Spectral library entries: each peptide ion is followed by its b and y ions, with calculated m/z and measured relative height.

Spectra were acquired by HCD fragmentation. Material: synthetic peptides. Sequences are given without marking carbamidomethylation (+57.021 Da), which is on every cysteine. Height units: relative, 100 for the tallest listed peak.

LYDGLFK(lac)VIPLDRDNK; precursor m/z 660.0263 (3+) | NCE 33
147.113 6% "y(1)"
261.156 50% "y(2)"
277.155 7% "b(2)"
429.227 13% "y(7)(2+)"
449.203 2% "b(4)"
532.284 9% "y(4)"
562.287 3% "b(5)"
635.362 3% "y(10)(2+)"
647.311 2% "y(5)"
708.896 4% "y(11)(2+)"
760.395 5% "y(6)"
793.949 4% "y(13)(2+)"
851.462 9% "y(14)(2+)"
857.448 100% "y(7)"
859.462 10% "b(14)(2+)"
909.472 3% "b(7)"
970.532 37% "y(8)"
1069.600 31% "y(9)"
1269.716 13% "y(10)"
1416.785 2% "y(11)"

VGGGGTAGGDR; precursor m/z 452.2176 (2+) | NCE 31
175.119 38% "y(1)"
214.119 47% "b(3)"
290.146 8% "y(2)"
317.151 1% "y(7)(2+)"
328.162 7% "b(5)"
345.662 1% "y(8)(2+)"
402.683 1% "y(10)(2+)"
404.189 22% "y(4)"
429.209 3% "b(6)"
475.226 51% "y(5)"
500.246 1% "b(7)"
557.268 1% "b(8)"
576.274 38% "y(6)"
633.295 1% "y(7)"
690.317 100% "y(8)"
729.316 1% "b(10)"
804.359 35% "y(10)"

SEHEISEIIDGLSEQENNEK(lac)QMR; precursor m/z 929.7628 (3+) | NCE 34
175.119 100% "y(1)"
306.159 22% "y(2)"
434.218 32% "y(3)"
483.183 22% "b(4)"
596.267 20% "b(5)"
634.334 28% "y(4)"
683.299 15% "b(6)"
812.342 18% "b(7)"
877.420 32% "y(6)"
925.426 89% "b(8)"
991.463 30% "y(7)"
1120.505 32% "y(8)"
1210.559 33% "b(11)"
1248.564 29% "y(9)"

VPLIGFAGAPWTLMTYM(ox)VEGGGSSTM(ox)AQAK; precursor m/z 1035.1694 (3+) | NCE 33
147.113 14% "y(1)"
197.128 19% "b(2)"
218.150 22% "y(2)"
310.213 21% "b(3)"
346.208 12% "y(3)"
417.246 30% "y(4)"
423.297 11% "b(4)"
480.318 5% "b(5)"
564.281 12% "y(5)"
627.386 8% "b(6)"
665.329 8% "y(6)"
698.424 13% "b(7)"
752.361 18% "y(7)"
755.445 9% "b(8)"
826.482 100% "b(9)"
839.393 10% "y(8)"
896.414 22% "y(9)"
953.436 26% "y(10)"
1010.457 71% "y(11)"
1109.614 14% "b(11)"
1139.500 57% "y(12)"
1139.513 57% "y(21)(2+)"
1210.662 19% "b(12)"
1238.568 29% "y(13)"
1323.746 7% "b(13)"
1385.604 7% "y(14)"
1454.786 6% "b(14)"
1548.667 6% "y(15)"
1555.834 6% "b(15)"

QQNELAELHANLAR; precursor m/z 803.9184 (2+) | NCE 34
175.119 61% "y(1)"
246.156 20% "y(2)"
257.124 16% "b(2)"
359.240 10% "y(3)"
371.167 7% "b(3)"
462.257 100% "y(8)(2+)"
473.283 32% "y(4)"
544.320 62% "y(5)"
613.294 8% "b(5)"
681.379 95% "y(6)"
794.463 59% "y(7)"
923.506 55% "y(8)"
994.543 88% "y(9)"
1107.627 34% "y(10)"
1236.670 12% "y(11)"
1350.712 22% "y(12)"

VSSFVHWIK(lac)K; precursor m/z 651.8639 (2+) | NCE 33
147.113 31% "y(1)"
187.108 25% "b(2)"
274.140 8% "b(3)"
347.229 83% "y(2)"
392.229 24% "y(5)(2+)"
421.208 19% "b(4)"
422.211 3% "b(7)(2+)"
441.763 11% "y(6)(2+)"
460.313 36% "y(3)"
515.298 18% "y(7)(2+)"
520.277 4% "b(5)"
558.814 43% "y(8)(2+)"
602.330 70% "y(9)(2+)"
646.392 64% "y(4)"
657.336 23% "b(6)"
783.451 100% "y(5)"
843.415 31% "b(7)"
882.520 42% "y(6)"
956.499 24% "b(8)"
1029.588 20% "y(7)"
1116.620 40% "y(8)"
1156.615 12% "b(9)"
1203.652 31% "y(9)"

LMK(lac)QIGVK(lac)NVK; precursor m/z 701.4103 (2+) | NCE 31
147.113 43% "y(1)"
245.132 21% "b(2)"
246.181 12% "y(2)"
360.224 22% "y(3)"
372.210 6% "b(6)(2+)"
445.248 56% "b(3)"
560.340 33% "y(4)"
573.307 33% "b(4)"
579.348 32% "y(9)(2+)"
628.358 1% "b(10)(2+)"
644.868 24% "y(10)(2+)"
659.409 22% "y(5)"
716.430 100% "y(6)"
829.514 84% "y(7)"
842.480 3% "b(7)"
957.573 57% "y(8)"
1156.639 1% "b(9)"
1157.689 40% "y(9)"
1288.729 1% "y(10)"

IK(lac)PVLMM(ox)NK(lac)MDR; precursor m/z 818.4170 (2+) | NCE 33
175.119 35% "y(1)"
314.207 44% "b(2)"
621.302 5% "y(4)"
661.817 31% "y(10)(2+)"
735.345 8% "y(5)"
882.381 10% "y(6)"
1013.421 22% "y(7)"
1126.505 30% "y(8)"
1225.574 11% "y(9)"
1322.627 100% "y(10)"

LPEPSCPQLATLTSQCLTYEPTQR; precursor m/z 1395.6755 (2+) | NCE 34
175.119 32% "y(1)"
501.278 100% "y(4)"
630.321 26% "y(5)"
684.302 21% "b(6)"
894.432 23% "y(7)"
909.413 38% "b(8)"
1295.605 19% "y(10)"
1382.637 35% "y(11)"
1483.685 33% "y(12)"
1697.816 51% "y(14)"
1768.853 30% "y(15)"

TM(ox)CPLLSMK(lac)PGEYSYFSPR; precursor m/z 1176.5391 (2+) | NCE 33
175.119 16% "y(1)"
249.090 16% "b(2)"
272.172 13% "y(2)"
359.204 7% "y(3)"
506.272 6% "y(4)"
756.367 7% "y(6)"
919.431 15% "y(7)"
1202.548 100% "y(10)"
1402.664 28% "y(11)"
1533.704 19% "y(12)"
1620.736 50% "y(13)"
1733.820 14% "y(14)"
1943.957 7% "y(16)"